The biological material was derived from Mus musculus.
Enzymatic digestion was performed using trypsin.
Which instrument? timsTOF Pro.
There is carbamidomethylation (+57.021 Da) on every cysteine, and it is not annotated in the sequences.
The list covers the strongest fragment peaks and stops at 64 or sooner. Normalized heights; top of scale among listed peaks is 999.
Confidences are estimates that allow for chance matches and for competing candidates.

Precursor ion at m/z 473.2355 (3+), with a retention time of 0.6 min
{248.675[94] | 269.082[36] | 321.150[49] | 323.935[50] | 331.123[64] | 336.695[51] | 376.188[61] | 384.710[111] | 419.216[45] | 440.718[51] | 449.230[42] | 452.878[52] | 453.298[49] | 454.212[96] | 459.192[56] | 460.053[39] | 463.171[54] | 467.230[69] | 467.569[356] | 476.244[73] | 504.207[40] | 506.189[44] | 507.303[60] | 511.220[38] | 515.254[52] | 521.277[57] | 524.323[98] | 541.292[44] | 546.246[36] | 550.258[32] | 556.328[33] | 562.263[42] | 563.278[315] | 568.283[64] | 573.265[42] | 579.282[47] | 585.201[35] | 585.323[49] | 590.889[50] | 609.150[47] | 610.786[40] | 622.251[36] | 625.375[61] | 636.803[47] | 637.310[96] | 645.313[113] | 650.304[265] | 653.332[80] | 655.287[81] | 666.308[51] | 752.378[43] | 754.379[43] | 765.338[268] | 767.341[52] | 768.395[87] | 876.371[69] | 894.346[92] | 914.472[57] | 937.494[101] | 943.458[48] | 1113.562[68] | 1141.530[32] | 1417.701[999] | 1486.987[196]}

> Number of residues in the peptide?
It contains 13 residues.

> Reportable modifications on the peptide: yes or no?
The answer is no.

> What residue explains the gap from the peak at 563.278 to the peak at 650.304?
Peak-to-peak difference 87.026; matches serine (S), residue mass 87.032.

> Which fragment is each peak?
476.24: y4 | 563.28: y5 | 650.30: y6 | 765.34: y7 | 645.31: y12²⁺ | 453.30: b4 | 524.32: b5 | 768.40: b7 | 384.71: b7²⁺ | 515.25: b10²⁺ | 579.28: b11²⁺ | 546.25: y5-NH3 | 876.37: y8-H2O | 636.80: y12-NH3²⁺ | 507.30: b5-NH3 | 376.19: b7-NH3²⁺ | 419.22: b8-H2O²⁺ | 467.23: precursor-H2O³⁺ | 467.57: precursor-NH3³⁺ | 1417.70: precursor

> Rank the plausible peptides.
KRPAAEDSSSQNK
Probability: 0.90

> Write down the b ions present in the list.
b4, b5, b7, b10 and b11.

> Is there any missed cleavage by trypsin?
Count: 1. Location: after K1.

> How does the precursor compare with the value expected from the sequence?
Calc. m/z 473.2392, error -7.8 ppm.

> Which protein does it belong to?
Cyclin-dependent kinase inhibitor 1B (Cdkn1b, P46414), residues 153 to 165.